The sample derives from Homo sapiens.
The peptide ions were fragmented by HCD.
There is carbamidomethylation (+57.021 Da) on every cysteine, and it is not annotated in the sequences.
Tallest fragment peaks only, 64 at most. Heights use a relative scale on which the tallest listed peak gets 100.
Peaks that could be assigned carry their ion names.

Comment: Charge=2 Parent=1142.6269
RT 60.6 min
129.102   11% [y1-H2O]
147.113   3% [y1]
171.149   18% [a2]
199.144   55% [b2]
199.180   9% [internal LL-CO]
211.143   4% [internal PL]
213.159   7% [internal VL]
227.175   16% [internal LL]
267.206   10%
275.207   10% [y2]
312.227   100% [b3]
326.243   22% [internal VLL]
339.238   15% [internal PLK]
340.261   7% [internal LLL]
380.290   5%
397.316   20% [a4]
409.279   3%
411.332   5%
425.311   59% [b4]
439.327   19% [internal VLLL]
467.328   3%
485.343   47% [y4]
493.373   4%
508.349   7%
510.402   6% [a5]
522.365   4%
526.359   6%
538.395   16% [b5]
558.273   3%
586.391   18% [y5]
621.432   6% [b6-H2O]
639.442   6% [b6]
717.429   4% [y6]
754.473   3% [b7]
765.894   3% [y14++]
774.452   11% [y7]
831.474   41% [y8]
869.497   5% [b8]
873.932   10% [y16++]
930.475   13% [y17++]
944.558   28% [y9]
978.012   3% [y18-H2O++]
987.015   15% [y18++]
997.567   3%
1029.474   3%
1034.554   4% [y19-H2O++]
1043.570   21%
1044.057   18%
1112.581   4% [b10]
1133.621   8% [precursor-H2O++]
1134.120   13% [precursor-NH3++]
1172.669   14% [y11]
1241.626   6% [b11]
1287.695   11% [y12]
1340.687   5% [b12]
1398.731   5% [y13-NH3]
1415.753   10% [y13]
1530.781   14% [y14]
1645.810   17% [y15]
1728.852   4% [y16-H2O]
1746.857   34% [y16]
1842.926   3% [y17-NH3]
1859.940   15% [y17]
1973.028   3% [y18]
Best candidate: VVLLLTDDQDEVLGGMTPLKK - 0.99
Modifications: none
Precursor error: -0.1 ppm
Share of listed intensity explained: 89%
Bonds covered: 18 of 20
Precursor neutral mass: 2283.239 Da
Order taken from the database: P18-L19